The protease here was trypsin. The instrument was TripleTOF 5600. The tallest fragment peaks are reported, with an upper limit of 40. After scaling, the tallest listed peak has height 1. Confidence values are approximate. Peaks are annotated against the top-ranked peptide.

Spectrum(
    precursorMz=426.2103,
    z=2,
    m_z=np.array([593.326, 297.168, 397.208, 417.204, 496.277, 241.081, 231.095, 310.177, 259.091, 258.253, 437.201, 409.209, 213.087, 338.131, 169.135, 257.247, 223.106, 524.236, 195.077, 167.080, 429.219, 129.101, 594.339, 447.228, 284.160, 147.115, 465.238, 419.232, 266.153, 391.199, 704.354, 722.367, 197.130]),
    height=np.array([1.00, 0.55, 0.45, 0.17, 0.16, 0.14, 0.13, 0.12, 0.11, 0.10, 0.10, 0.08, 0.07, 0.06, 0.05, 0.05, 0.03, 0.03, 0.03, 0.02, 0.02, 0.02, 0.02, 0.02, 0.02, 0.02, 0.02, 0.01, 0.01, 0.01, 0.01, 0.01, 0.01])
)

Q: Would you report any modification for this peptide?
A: None to report.

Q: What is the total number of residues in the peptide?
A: The peptide is 7 residues long.

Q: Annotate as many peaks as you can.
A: {"147.115": "y1", "310.177": "y2", "397.208": "y3", "496.277": "y4", "593.326": "y5", "297.168": "y5²⁺", "722.367": "y6", "259.091": "b2", "129.101": "y1-H2O", "704.354": "y6-H2O", "241.081": "b2-H2O", "338.131": "b3-H2O", "437.201": "b4-H2O", "524.236": "b5-H2O", "231.095": "a2", "417.204": "precursor-H2O²⁺", "169.135": "int. PV-CO", "197.130": "int. PV", "284.160": "int. PVS", "447.228": "int. PVSY"}

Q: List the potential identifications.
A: EEPVSYK
Est. probability: 99%

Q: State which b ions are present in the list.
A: b2.

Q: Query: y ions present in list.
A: y1, y2, y3, y4, y5 and y6.

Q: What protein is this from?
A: Sperm acrosome associated 4 (SPACA4, D5K890), residues 74 to 80.